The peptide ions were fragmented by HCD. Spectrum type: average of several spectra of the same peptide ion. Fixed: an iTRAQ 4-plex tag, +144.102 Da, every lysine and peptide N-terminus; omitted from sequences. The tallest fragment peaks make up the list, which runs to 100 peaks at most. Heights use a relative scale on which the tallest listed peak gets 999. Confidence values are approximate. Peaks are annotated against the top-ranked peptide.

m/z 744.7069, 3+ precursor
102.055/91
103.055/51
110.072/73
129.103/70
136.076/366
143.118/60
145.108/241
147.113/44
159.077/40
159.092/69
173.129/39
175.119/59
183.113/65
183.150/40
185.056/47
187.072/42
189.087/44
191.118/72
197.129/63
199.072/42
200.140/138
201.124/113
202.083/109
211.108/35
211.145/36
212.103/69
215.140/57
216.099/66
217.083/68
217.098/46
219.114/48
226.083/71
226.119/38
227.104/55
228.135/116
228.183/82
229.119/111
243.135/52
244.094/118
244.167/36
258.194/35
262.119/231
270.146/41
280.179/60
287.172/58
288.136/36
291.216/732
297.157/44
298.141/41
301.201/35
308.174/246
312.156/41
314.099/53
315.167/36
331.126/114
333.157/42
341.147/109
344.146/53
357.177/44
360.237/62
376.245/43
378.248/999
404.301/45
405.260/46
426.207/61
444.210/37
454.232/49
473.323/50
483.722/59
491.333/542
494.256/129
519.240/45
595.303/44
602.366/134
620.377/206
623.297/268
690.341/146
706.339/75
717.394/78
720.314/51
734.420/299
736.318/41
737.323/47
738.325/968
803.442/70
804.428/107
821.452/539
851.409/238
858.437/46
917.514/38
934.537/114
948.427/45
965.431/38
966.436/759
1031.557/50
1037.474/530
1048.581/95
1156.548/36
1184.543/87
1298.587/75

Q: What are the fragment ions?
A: y1 291.216, y2 378.248, y3 491.333, y4 620.377, y5 734.420, y6 821.452, y7 934.537, y8 1048.581, b1 308.174, b2 494.256, b3 623.297, b4 738.325, b5 851.409, b6 966.436, b7 1037.474, b8 1184.543, b9 1298.587, y2-H2O 360.237, y3-H2O 473.323, y4-H2O 602.366, y5-NH3 717.394, y6-H2O 803.442, y6-NH3 804.428, y7-NH3 917.514, y8-NH3 1031.557, b4-H2O 720.314, b6-H2O 948.427, a1 280.179, a3 595.303, a8 1156.548, internal DA-CO 159.077, internal LS-CO 173.129, internal LS-H2O 183.113, internal DA 187.072, internal AF-CO 191.118, internal NL-CO 200.140, internal LS 201.124, internal SN 202.083, internal EL-CO 215.140, internal NE-CO 216.099, internal AF 219.114, internal NE-H2O 226.083, internal NL 228.135, internal DI 229.119, internal EL 243.135, internal NE 244.094, internal FN 262.119, internal NLS-H2O 297.157, internal NLS 315.167, internal SNE 331.126, internal AFN 333.157, internal DID 344.146, internal NEL 357.177, internal LSNE 444.210, immonium E 102.055, immonium Y 136.076, immonium W 159.092, whole tag 145.108

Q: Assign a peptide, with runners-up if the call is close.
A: YWEDIDAFNLSNELSK
Assignment confidence: 0.99

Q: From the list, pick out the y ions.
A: y1, y2, y3, y4, y5, y6, y7 and y8.

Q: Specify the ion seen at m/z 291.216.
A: m/z 291.216 is y1: the last residue (K), charge 1+.

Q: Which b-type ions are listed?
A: b1, b2, b3, b4, b5, b6, b7, b8 and b9.